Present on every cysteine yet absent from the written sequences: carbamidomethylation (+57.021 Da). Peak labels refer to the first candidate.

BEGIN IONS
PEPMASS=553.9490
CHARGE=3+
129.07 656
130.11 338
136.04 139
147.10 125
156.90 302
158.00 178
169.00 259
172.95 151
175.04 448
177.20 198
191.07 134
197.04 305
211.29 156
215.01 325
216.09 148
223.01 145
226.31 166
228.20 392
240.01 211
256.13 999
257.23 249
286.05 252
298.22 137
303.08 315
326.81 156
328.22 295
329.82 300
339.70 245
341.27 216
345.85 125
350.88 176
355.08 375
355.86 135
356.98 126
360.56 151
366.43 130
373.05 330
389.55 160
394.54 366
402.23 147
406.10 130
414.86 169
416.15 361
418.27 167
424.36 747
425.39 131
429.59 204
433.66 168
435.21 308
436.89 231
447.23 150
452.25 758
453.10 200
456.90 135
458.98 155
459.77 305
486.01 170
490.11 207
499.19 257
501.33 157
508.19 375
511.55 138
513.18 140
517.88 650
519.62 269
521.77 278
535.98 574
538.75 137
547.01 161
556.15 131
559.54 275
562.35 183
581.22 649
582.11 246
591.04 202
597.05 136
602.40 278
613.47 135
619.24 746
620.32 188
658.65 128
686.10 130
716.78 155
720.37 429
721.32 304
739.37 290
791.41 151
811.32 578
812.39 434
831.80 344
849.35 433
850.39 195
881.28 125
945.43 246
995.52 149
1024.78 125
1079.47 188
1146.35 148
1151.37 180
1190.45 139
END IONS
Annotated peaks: y1 +R 175.04; y2 +K 303.08; y5 +TSQ 619.24; y6 +T 720.37; y7 +E 849.35; y9 +DD 1079.47; b2 +RV 256.13; b3++ +P 177.20; b4 +V 452.25; b5 +E 581.22; b7 +DD 811.32; b7++ 406.10; b4-NH3 435.21; a1 129.07; a2 228.20; b4 isotope 453.10; b5 isotope 582.11; y5 isotope 620.32; y7 isotope 850.39
Putative peptide: RVPVEDDETTSQKR
Reliability: 99%
Not ruled out: none
PTMs: none; Formula: C67H114N22O27; Calculated monoisotopic mass: 1658.8224 Da; Backbone bonds with an ion: 9 of 13; Source protein: Zinc finger and BTB domain containing 21 (Zbtb21, A0A8I5ZPL5); Position in protein: 162-175; Observed mass: 1658.825 Da; Stretches of unproven order: R1-V2, T10-Q12

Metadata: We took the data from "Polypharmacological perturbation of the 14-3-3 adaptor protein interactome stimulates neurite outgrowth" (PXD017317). The sample was taken from Rattus norvegicus. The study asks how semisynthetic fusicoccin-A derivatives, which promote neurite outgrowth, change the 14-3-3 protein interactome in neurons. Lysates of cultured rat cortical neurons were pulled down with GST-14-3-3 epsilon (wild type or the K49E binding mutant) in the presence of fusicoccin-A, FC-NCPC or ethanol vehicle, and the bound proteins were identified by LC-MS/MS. Sample conditions: material: cortical neuron lysate; time: 7 days in vitro; extract: GST-14-3-3 epsilon pull-down. Proteins were proteolysed with trypsin. The instrument was Orbitrap Fusion. Fragments were measured at unit resolution, so match them within 0.5 m/z.